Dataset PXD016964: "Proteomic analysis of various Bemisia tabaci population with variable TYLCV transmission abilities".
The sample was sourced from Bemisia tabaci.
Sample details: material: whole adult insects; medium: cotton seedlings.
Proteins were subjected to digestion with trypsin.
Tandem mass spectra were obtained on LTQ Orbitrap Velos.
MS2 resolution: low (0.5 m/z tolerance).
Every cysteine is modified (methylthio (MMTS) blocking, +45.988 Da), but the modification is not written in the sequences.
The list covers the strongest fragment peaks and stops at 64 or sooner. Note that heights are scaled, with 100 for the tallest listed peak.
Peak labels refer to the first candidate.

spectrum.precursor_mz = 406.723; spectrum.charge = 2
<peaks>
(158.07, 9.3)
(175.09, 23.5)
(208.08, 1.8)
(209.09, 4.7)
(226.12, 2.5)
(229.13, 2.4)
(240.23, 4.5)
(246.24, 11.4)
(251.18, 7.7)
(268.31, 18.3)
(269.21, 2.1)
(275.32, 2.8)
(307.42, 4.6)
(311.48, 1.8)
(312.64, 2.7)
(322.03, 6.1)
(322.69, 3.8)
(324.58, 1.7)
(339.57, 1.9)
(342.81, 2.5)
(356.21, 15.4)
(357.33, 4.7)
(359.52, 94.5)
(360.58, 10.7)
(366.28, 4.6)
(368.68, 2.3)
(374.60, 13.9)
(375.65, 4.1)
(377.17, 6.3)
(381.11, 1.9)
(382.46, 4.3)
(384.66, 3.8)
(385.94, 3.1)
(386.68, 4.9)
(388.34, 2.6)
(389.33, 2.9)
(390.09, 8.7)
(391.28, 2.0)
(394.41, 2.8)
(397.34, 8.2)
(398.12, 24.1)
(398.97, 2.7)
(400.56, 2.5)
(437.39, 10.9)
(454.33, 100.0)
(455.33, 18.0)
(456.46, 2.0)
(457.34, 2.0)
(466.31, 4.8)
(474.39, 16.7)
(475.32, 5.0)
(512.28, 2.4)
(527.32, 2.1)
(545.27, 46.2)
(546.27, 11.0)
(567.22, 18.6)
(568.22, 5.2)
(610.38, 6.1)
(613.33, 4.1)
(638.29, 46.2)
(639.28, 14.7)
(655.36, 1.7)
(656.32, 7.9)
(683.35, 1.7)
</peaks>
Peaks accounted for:
454.33,b4
359.52,y3
638.29,b6
545.27,y5
398.12,precursor-18^2
175.09,y1
567.22,b5
268.31,b2
455.33,b4 isotope
474.39,y4
639.28,b6 isotope
246.24,y2
546.27,y5 isotope
437.39,b4-17
360.58,y3 isotope
158.07,y1-17
251.18,b2-17
568.22,b5 isotope
475.32,y4 isotope
240.23,a2
527.32,y5-18
457.34,y4-17
Rank 1: [-17.0265]-QRADLAR 99%
Chemical formula: C33H57N13O11 | Matched intensity: 74% | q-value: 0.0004 | Protein match: Myosin heavy chain, muscle (BEMITA_LOCUS1370, A0A9P0A0Z4) | Protein's organism: Bemisia tabaci | Neutral mass: 811.431 Da